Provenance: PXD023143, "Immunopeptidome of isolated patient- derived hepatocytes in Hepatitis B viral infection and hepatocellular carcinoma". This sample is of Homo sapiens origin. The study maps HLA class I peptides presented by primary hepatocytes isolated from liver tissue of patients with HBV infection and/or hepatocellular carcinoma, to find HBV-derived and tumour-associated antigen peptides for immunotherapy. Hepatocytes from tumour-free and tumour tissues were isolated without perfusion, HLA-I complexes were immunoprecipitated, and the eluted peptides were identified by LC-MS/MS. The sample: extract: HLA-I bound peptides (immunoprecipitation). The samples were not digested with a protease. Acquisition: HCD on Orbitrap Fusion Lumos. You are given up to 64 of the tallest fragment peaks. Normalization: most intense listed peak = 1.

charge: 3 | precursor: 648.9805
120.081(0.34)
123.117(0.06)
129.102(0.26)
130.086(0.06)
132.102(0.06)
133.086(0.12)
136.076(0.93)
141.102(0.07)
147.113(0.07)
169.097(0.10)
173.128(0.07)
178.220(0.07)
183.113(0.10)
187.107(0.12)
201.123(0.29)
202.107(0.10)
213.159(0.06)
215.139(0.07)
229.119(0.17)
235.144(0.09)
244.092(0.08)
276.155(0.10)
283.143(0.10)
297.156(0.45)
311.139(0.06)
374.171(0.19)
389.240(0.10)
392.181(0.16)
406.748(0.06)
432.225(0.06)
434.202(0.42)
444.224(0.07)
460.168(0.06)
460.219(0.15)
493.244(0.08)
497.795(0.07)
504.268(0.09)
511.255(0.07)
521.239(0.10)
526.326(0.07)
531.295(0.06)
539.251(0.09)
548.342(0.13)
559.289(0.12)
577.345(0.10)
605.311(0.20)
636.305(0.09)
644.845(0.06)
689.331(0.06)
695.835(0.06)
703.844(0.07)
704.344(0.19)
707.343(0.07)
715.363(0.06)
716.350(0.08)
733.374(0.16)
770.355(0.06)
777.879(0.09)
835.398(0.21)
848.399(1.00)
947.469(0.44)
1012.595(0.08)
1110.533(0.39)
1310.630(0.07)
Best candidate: EVYFPAQYVDQTDLEK (secure, 99%)
Molecular formula: C89H129N19O30 | Mass error: +2.3 ppm | Backbone bonds with an ion: 14 of 15 | Taxon: Homo sapiens | Measured neutral mass: 1943.920 Da | Order taken from the database: E1-V2
Annotated peaks: 120.081 immonium F, 129.102 y1-18, 130.086 y1-17, 136.076 immonium Y, 141.102 internal PA-28, 147.113 y1, 169.097 internal PA, 201.123 a2, 229.119 b2, 244.092 internal DQ, 276.155 y2, 283.143 internal YF-28, 297.156 internal PAQ, 311.139 internal YF, 374.171 b3-18, 389.240 y3, 392.181 b3, 444.224 internal FPAQ, 460.168 internal DQTD, 460.219 internal PAQY, 504.268 y4, 511.255 a4, 521.239 b4-18, 539.251 b4, 559.289 internal PAQYV, 605.311 y5, 636.305 b5, 689.331 b6-18, 703.844 y12(2+), 707.343 b6, 715.363 y6-18, 716.350 y6-17, 733.374 y6, 835.398 b7, 848.399 y7, 947.469 y8, 1110.533 y9